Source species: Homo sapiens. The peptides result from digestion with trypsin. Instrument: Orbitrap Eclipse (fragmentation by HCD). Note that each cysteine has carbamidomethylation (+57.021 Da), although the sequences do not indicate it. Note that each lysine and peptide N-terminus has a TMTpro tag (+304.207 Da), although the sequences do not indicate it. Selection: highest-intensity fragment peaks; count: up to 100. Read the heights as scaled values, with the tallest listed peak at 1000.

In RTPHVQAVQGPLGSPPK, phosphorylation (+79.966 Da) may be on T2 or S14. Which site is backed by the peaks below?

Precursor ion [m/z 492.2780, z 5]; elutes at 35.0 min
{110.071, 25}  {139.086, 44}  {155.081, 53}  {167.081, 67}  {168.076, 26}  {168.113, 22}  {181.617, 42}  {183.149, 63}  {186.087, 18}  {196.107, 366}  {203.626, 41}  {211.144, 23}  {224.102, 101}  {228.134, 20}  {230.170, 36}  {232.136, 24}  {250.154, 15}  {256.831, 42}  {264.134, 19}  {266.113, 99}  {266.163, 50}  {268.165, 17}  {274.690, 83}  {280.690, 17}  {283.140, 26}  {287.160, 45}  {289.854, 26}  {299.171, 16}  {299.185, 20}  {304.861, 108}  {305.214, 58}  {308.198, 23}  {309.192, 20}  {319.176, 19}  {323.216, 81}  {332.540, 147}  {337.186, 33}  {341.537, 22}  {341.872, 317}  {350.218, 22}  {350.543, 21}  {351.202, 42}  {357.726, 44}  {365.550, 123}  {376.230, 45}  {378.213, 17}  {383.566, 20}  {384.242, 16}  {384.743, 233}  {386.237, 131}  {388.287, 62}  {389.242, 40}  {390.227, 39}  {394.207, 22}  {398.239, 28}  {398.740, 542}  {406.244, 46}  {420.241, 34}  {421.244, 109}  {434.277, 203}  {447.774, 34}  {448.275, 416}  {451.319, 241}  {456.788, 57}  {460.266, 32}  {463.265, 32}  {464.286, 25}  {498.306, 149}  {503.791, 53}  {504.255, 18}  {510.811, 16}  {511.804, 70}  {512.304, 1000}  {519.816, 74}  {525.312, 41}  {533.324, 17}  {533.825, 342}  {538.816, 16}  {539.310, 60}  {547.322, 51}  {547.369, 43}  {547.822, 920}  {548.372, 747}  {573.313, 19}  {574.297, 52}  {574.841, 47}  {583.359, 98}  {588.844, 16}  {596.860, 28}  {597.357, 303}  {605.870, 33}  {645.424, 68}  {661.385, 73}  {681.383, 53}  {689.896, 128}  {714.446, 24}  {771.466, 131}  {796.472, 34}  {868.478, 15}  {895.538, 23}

The ions b4^2 at 398.740, b6^2 at 512.304 and b7^2 at 547.822 fit S14 and not T2. The site of modification is S14; the peptide is RTPHVQAVQGPLGS[+79.9663]PPK.

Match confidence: confident
Peak labels:
ion	m/z
y1	451.319
y2	548.372
y2^2	274.690
y3	645.424
y3^2	323.216
b4	796.472
b4^2	398.740
b4^3	266.163
b5	895.538
b5^2	448.275
b5^3	299.185
b6^2	512.304
b6^3	341.872
b7^2	547.822
b7^3	365.550
b8^2	597.357
b9^2	661.385
b10^2	689.896
b10^3	460.266
y4-H3PO4	714.446
y4-H3PO4^2	357.726
y5-H3PO4	771.466
y5-H3PO4^2	386.237
y8-H3PO4^2	519.816
b4-NH3^2	390.227
b6-NH3^2	503.791
b7-H2O^2	538.816
b7-NH3^2	539.310
b8-NH3^2	588.844
b10-NH3^2	681.383
internal-GP	155.081
internal-PL-CO	183.149
internal-QG	186.087
internal-PL	211.144
internal-VQ	228.134
internal-GPL	268.165
internal-QGP	283.140
internal-VQA	299.171
internal-VQAV	398.239
imm(H)	110.071
tag ion	305.214